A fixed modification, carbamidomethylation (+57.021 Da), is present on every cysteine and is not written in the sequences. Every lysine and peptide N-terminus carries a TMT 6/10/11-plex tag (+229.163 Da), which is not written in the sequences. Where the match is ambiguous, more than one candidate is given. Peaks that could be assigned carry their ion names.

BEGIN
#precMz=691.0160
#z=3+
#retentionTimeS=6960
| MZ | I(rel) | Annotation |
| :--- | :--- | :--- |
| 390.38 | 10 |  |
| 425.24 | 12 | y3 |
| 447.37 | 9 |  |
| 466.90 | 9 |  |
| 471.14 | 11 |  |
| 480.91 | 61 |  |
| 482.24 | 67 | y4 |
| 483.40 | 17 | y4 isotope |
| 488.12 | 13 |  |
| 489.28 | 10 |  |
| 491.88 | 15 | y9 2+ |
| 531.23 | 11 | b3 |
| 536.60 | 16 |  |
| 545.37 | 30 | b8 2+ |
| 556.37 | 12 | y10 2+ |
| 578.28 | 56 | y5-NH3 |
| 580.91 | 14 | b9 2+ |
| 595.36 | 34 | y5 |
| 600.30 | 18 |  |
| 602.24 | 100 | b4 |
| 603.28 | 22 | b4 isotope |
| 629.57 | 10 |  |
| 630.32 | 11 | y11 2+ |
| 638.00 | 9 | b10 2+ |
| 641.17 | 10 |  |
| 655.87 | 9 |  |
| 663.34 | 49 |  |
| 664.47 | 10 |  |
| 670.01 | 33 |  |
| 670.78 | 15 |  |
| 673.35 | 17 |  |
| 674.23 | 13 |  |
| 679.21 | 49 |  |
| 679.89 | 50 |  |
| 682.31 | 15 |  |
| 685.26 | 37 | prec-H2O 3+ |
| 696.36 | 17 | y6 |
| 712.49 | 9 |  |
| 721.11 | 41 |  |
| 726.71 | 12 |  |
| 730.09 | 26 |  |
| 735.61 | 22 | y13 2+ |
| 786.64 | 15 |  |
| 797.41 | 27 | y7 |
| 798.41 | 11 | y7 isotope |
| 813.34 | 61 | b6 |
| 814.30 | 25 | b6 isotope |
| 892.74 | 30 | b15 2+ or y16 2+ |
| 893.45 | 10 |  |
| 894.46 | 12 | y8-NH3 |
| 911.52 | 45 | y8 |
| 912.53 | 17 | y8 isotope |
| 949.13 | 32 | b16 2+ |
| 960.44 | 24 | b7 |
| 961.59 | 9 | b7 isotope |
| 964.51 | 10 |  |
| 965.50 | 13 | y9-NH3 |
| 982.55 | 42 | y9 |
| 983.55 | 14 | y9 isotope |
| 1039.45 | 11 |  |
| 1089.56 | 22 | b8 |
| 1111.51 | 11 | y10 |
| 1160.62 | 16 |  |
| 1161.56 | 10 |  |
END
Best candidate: GDEAPNFEANTTIGHIR
Match confidence: 99%
Monoisotopic mass: 2070.0333 Da
Bond coverage: 12 of 16
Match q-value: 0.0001
Organism: Rattus norvegicus
Observed mass: 2070.026 Da
Termini: one end was not made by the enzyme
Order taken from the database: G1-E3, P5-N6, H15-I16

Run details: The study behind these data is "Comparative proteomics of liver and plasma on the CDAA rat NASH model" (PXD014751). The analysed material came from Rattus norvegicus. Proteins were proteolysed with trypsin. Measured on Orbitrap Fusion Lumos (CID). Fragments were measured at unit resolution, so match them within 0.5 m/z.